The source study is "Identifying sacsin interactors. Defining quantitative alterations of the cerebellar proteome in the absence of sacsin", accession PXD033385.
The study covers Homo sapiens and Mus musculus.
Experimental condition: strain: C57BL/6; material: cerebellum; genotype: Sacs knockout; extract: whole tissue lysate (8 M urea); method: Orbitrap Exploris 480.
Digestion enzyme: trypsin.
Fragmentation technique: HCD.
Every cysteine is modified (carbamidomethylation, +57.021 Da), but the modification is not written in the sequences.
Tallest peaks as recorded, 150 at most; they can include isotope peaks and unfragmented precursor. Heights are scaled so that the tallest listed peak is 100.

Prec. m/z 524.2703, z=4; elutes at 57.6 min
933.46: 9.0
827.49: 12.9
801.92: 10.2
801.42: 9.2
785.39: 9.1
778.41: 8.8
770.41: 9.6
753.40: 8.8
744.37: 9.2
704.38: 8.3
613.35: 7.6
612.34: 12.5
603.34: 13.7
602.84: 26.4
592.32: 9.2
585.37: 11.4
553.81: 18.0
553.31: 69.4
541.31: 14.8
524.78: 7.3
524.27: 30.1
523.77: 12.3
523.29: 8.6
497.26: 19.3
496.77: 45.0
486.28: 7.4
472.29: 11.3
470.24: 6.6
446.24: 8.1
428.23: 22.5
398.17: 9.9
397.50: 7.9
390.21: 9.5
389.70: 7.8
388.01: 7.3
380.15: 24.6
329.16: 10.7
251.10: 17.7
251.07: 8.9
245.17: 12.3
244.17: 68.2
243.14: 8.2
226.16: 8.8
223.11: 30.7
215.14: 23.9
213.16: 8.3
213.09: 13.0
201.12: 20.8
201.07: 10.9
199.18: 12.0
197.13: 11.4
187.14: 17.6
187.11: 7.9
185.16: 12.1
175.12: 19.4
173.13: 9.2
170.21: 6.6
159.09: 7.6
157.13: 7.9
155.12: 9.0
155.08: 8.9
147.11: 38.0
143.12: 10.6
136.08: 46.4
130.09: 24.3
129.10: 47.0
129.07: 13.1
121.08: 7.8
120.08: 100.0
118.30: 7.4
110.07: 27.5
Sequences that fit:
1. SYELPDGQVITIGNERFR, probability 99%
PTMs: none
Elemental formula: C92H144N26O30
Calculated monoisotopic mass: 2093.0542 Da
Mass error: -1.0 ppm
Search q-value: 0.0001
Residues the ladder does not order: S1-Y2, P5-Q8, G13-F17
Peak assignments:
175.12 → y1 +R
778.41 → y6
389.70 → y6(2+)
446.24 → y7(2+) +I
496.77 → y8(2+) +T
553.31 → y9(2+) +I
602.84 → y10(2+) +V
801.42 → y14(2+)
251.10 → b2 +SY
380.15 → b3 +E
744.37 → y13-NH3(2+)
223.11 → a2
398.17 → PDGQ internal
120.08 → immonium F
136.08 → immonium Y
121.08 → immonium F M+1
497.26 → y8(2+) M+1
553.81 → y9(2+) M+1
603.34 → y10(2+) M+1
801.92 → y14(2+) M+1